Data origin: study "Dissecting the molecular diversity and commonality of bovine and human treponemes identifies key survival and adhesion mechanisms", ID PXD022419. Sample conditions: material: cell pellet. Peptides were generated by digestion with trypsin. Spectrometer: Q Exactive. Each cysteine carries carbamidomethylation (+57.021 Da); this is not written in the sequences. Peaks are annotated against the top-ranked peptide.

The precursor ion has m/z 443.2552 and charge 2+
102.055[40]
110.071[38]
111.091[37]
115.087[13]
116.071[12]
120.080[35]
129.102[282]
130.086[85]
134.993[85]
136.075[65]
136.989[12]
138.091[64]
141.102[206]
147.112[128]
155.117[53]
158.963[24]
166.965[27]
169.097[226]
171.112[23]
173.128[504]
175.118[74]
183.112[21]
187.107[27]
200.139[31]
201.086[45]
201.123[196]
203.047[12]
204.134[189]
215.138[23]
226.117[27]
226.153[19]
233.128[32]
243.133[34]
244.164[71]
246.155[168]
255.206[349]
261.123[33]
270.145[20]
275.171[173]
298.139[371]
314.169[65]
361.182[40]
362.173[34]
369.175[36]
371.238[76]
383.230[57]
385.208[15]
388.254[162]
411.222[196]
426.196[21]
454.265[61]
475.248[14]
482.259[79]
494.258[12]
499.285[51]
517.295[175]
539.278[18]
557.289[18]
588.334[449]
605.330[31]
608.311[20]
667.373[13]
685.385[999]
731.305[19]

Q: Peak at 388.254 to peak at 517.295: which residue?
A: The observed gap, 129.041, agrees with the residue mass of glutamate (E), 129.043.

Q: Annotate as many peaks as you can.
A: y_1 147.11 | y_2 204.13 | y_3 275.17 | y_4 388.25 | y_5 517.30 | y_6 588.33 | y_7 685.39 | b_2 201.12 | y_1-H2O 129.10 | y_1-NH3 130.09 | y_2-NH3 187.11 | y_5-H2O 499.29 | y_7-H2O 667.37 | y_8-NH3++ 385.21 | b_2-H2O 183.11 | a_2 173.13 | int(PA-CO) 141.10 | int(PA) 169.10 | int(AE) 201.09 | int(EL-CO) 215.14 | int(EL) 243.13 | int(TPA) 270.15 | int(PAE) 298.14 | int(AEL) 314.17 | int(PAEL) 411.22 | int(PAELA) 482.26 | int(PAELAG) 539.28 | immonium E 102.06

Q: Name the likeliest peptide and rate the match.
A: VTPAELAGK - confident, 99%

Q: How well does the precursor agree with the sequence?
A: The calculated m/z comes out at 443.2556, for an error of -1.0 ppm.

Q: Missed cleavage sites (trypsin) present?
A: None.